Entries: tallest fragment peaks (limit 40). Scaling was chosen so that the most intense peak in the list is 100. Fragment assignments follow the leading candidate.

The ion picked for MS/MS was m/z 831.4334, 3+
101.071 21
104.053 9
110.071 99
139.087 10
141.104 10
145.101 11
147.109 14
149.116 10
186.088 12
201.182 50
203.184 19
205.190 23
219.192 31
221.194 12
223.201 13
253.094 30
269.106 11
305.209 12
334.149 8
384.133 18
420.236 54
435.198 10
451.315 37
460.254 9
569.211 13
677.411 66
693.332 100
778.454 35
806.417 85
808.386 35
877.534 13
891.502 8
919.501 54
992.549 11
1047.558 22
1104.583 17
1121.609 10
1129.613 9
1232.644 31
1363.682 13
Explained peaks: [(451.315, "y1"), (677.411, "y3"), (778.454, "y4"), (877.534, "y5"), (992.549, "y6"), (1129.613, "y7"), (420.236, "b1"), (693.332, "b4"), (806.417, "b5"), (919.501, "b6"), (1047.558, "b7"), (1104.583, "b8"), (1232.644, "b9"), (1363.682, "b10"), (808.386, "b12(2+)"), (891.502, "a6"), (186.088, "int QG"), (253.094, "int HD"), (269.106, "int MH"), (384.133, "int MHD"), (101.071, "imm Q"), (104.053, "imm M"), (110.071, "imm H"), (305.209, "cleaved tag")]
Plausible peptides:
#1 (itraq8)-DTGDLLQGQMHDVTPEK(itraq8), 0.99
Calculated mass: 2491.2838 Da
Precursor error: -2.2 ppm
Matched intensity: 76%
Protein match: MHC class I-like antigen recognition-like domain-containing protein (LOC102177708, A0A452F6N6)
Protein's organism: Capra hircus
Precursor neutral mass: 2491.278 Da
Order not fixed by the main ion series: T2-D4, P15-E16

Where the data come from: Source organism: Capra hircus. Digest: trypsin. Instrument: Q Exactive HF.